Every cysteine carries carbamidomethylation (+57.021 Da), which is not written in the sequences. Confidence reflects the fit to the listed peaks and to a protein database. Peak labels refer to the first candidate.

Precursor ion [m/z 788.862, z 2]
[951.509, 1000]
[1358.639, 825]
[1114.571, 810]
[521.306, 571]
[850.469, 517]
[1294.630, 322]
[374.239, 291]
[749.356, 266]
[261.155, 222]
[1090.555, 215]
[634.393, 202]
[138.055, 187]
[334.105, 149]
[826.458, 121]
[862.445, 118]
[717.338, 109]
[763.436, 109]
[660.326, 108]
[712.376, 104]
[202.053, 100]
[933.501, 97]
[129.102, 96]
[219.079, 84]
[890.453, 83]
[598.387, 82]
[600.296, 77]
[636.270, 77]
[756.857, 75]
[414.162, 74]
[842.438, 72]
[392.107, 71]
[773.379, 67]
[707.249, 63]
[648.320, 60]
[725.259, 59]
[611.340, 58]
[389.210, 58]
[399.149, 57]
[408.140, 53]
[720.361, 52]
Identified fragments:
129.102: y1-H2O
219.079: b2
261.155: y3
334.105: b3
374.239: y4
399.149: b4-CH4SO
408.140: internal DEY
521.306: y5
634.393: y6
756.857: prec-CH4SO++
763.436: y7
850.469: y8
933.501: y9-H2O
951.509: y9
1114.571: y10
1358.639: y12
Hits:
1) AM[+15.9949]DEYTSEIFLGGK, confident
Chemical formula: C69H105N15O25S
Cleavages seen: 10 of 13
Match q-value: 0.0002
From protein: inositol-3-phosphate synthase (PPAR00522_LOCUS19933, A0A7S0VHK9)
Residues: 395-408
Neutral mass: 1575.709 Da

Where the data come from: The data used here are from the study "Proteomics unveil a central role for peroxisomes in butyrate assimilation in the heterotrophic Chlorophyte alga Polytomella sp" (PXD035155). Source organism: Polytomella sp. SAG 198.80. The sample: strain: SAG 198.80; material: cells; medium: HBP medium with butyrate (1 gC/L); time: exponential growth phase. Proteolysis was carried out with trypsin. The peptides were measured on Q Exactive HF.